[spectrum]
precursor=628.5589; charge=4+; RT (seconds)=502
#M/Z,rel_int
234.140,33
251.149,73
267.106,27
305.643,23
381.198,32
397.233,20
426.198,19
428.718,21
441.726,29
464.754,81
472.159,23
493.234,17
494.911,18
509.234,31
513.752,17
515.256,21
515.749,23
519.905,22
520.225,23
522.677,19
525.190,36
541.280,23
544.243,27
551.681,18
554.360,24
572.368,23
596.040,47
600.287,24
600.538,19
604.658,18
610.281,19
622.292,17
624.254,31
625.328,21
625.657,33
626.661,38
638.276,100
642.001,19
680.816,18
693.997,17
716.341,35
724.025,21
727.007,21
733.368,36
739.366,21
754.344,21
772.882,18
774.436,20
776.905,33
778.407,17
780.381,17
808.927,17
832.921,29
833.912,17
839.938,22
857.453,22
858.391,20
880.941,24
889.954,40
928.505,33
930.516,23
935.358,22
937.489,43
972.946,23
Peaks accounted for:
234.140  y2
572.368  y5
774.436  y7
928.505  y9
464.754  y9^2+
937.489  y17^2+
625.328  y17^3+
600.287  y21^4+
251.149  b2
509.234  b4
638.276  b5
554.360  y5-H2O
610.281  a5
525.190  int. HEEE
600.538  y21^4+ iso1
625.657  y17^3+ iso1
Likeliest peptide: LHEEEPPQNM[+15.9949]KPHPGSDKPLSK
Match probability: 0.90
Precursor error: -6.3 ppm
Explained intensity: 35%
Cleavages seen: 8 of 21
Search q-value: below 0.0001
Neutral mass: 2510.206 Da
Stretches of unproven order: P6-H13, P14-G15, S16-D17, K18-L20, S21-K22

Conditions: The sample was prepared from Mus musculus. The study asks how macrophage metabolism and proteome are reprogrammed in two mouse models of beta-globin disorders: Berkeley sickle cell mice (Berk-ss) and beta-thalassemia mice (Hbbth3/+). Both are compared with background C57BL6/J mice. Spleen macrophages, liver macrophages and peripheral blood mononuclear cells were profiled by metabolomics and proteomics. Conditions of this sample: material: spleen macrophages; health: beta-thalassemia; genotype: Hbbth3/+ (heterozygous beta1/beta2 globin deletion). Proteolysis: trypsin. The peptides were measured on timsTOF Pro 2.